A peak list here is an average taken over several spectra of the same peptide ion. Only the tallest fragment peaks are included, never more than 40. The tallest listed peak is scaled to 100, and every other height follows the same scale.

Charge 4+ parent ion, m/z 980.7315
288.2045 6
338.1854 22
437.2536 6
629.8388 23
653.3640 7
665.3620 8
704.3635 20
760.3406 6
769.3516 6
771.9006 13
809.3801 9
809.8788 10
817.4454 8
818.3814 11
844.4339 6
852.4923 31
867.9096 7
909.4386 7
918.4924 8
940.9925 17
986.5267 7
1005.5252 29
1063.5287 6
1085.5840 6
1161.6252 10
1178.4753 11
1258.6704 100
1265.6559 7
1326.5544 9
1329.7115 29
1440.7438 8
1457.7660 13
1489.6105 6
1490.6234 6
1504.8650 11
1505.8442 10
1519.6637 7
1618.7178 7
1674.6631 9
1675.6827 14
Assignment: QEPTDTPVSHDDTIVVTAAEQN[Deamidated]LQAPGVSTITADEIR
Match probability: 90%
Molecular formula: C165H267N45O65
Theoretical neutral mass: 3918.8971 Da
Matched intensity: 61%
Bonds covered: 11 of 36
Source protein: Ferrienterobactin receptor (fepA, P05825)
Residues: 23-59
Species: Escherichia coli
Labelled peaks:
288.2045 6 y2
338.1854 22 n/a
437.2536 6 n/a
629.8388 23 y12++
653.3640 7 n/a
665.3620 8 y13++
704.3635 20 y6
760.3406 6 b14-NH3++
769.3516 6 n/a
771.9006 13 n/a
809.3801 9 b15-H2O++
809.8788 10 b15-H2O++ M+1
817.4454 8 y7
818.3814 11 b15++
844.4339 6 n/a
852.4923 31 n/a
867.9096 7 b16++
909.4386 7 b17-H2O++
918.4924 8 y8
940.9925 17 n/a
986.5267 7 n/a
1005.5252 29 y9
1063.5287 6 n/a
1085.5840 6 n/a
1161.6252 10 y11
1178.4753 11 n/a
1258.6704 100 y12
1265.6559 7 n/a
1326.5544 9 n/a
1329.7115 29 y13
1440.7438 8 y14-NH3
1457.7660 13 y14
1489.6105 6 n/a
1490.6234 6 n/a
1504.8650 11 n/a
1505.8442 10 n/a
1519.6637 7 b14-NH3
1618.7178 7 b15-NH3
1674.6631 9 n/a
1675.6827 14 n/a

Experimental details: The sample material stems from Escherichia coli. Method used for fragmentation: HCD.